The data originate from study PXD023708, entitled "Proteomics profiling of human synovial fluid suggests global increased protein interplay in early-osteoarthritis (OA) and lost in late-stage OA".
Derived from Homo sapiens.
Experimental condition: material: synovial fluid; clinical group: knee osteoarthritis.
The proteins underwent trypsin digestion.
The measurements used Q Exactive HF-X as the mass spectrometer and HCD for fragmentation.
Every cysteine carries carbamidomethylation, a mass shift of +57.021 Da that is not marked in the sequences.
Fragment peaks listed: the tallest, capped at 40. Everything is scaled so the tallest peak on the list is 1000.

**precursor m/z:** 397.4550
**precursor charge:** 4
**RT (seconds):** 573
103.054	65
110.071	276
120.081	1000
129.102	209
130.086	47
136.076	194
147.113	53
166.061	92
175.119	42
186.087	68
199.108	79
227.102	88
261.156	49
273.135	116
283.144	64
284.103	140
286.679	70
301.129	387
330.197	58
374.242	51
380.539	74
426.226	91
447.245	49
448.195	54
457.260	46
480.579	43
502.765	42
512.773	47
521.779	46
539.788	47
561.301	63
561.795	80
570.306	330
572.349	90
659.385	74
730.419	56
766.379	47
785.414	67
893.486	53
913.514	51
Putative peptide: FYHPEKED[Dehydrated]GKLNK
Estimated confidence: weak
Close rivals: FYHPEKE[Dehydrated]DGKLNK (very weak)
Marked peaks under the best match:
| m/z | ion |
|---|---|
| 110.071 | immonium H |
| 120.081 | immonium F |
| 129.102 | y1-18 |
| 130.086 | y1-17 |
| 136.076 | immonium Y |
| 147.113 | y1 |
| 199.108 | PE-28 internal |
| 227.102 | PE internal |
| 261.156 | y2 |
| 273.135 | YH-28 internal |
| 283.144 | a2 |
| 301.129 | YH internal |
| 374.242 | y3 |
| 380.539 | y10(3+) |
| 426.226 | y11(3+) |
| 448.195 | b3 |
| 457.260 | y8(2+) |
| 480.579 | y12(3+) |
| 512.773 | y9-18(2+) |
| 521.779 | y9(2+) |
| 561.301 | y10-18(2+) |
| 561.795 | y10-17(2+) |
| 570.306 | y10(2+) |
| 785.414 | y7 |
| 913.514 | y8 |